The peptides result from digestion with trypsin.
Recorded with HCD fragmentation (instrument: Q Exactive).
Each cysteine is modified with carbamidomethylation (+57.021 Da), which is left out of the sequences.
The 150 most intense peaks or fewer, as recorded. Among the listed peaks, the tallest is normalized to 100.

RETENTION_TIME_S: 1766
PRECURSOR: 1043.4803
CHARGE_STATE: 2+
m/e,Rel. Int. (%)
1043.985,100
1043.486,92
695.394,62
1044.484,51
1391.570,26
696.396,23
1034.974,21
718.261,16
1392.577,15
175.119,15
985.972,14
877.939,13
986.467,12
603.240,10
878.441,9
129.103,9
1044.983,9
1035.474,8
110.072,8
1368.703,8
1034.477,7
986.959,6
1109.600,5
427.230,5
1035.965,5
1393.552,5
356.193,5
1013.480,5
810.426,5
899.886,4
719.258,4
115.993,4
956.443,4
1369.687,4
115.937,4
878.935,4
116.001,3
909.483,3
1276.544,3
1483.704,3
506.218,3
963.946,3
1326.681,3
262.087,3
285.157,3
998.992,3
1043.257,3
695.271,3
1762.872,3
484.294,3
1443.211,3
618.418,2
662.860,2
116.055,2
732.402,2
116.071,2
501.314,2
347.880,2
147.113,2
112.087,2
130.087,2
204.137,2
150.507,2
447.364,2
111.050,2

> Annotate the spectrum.
y_1: 175.119
y_4: 501.314
y_6: 695.394
y_7: 810.426
y_8: 909.483
y_10: 1109.600
y_12: 1368.703
y_15^2: 877.939
y_17^2: 985.972
b_5: 603.240
b_6: 718.261
b_11: 1276.544
b_12: 1391.570
b_16^2: 899.886
b_17^2: 956.443
y_4-NH3: 484.294
precursor-H2O^2: 1034.477
precursor-NH3^2: 1034.974
precursor^2: 1043.486
Imm-H: 110.072
Imm-R-NH3: 112.087
y_6 M+1: 696.396
b_6 M+1: 719.258
y_15^2 M+1: 878.441
y_15^2 M+2: 878.935
y_17^2 M+1: 986.467
precursor-NH3^2 M+1: 1035.474
precursor^2 M+1: 1043.985
precursor^2 M+2: 1044.484
precursor^2 M+3: 1044.983
b_12 M+1: 1392.577

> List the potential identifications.
DTDRDDCVSLVDGHNVLR - very strong, 99%

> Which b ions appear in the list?
b5, b6, b11, b12, b16 and b17.

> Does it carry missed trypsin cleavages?
The sequence shows 1: after R4.

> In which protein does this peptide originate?
Angiotensinogen (ANGT, B5X4A7), residues 144 to 161.

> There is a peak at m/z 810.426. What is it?
m/z: 810.426 | Ion: y_7 | Description: the last 7 residues (DGHNVLR), charge 1+